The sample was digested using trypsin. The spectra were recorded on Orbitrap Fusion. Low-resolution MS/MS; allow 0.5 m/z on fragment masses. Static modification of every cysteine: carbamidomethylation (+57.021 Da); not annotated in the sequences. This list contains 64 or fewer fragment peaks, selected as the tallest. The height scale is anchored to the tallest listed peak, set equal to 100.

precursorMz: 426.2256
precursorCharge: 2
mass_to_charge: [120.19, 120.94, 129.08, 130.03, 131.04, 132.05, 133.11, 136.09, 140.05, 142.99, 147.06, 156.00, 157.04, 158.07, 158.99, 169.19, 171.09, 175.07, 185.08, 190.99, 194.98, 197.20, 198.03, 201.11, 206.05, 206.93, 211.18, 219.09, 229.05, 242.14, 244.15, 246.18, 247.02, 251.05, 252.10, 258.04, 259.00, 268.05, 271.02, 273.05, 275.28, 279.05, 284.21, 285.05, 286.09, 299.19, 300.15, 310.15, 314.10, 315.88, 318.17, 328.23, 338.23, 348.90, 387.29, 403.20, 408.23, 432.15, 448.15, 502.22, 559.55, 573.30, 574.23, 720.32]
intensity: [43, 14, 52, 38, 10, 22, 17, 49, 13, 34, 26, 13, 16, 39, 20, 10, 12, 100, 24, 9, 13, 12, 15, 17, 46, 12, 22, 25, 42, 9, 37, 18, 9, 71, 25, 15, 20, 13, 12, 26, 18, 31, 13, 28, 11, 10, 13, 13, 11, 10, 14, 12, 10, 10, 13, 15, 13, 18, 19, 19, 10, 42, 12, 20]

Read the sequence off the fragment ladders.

The neutral mass calculated from the precursor m/z 426.2256 and charge 2+ is 850.437 Da.

y series, read from the C-terminus, beginning at water plus a proton (19.018):
y1 175.07: +156.05 = R
y3 403.20: +228.13 = possibly D + L/I, or E + V, or M + P, or N + N (order not shown)
y4 502.22: +99.02 = V
y5 573.30: +71.08 = A
y6 720.32: +147.02 = F
Last y ion to whole peptide (MH+): 131.12 = M

Combined: MFAV{228.13}R. These steps give only the mass of each gap.

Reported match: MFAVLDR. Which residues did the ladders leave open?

228.13: LD, 228.111 by calculation
Total: 850.437 Da calculated, 850.437 Da from the precursor.

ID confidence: 95%
Assigned peaks: 120.19 (imm F), 157.04 (y1-H2O), 158.07 (y1-NH3), 175.07 (y1), 251.05 (a2), 273.05 (y2-NH3), 279.05 (b2), 403.20 (y3), 502.22 (y4), 573.30 (y5), 574.23 (y5 13C), 720.32 (y6)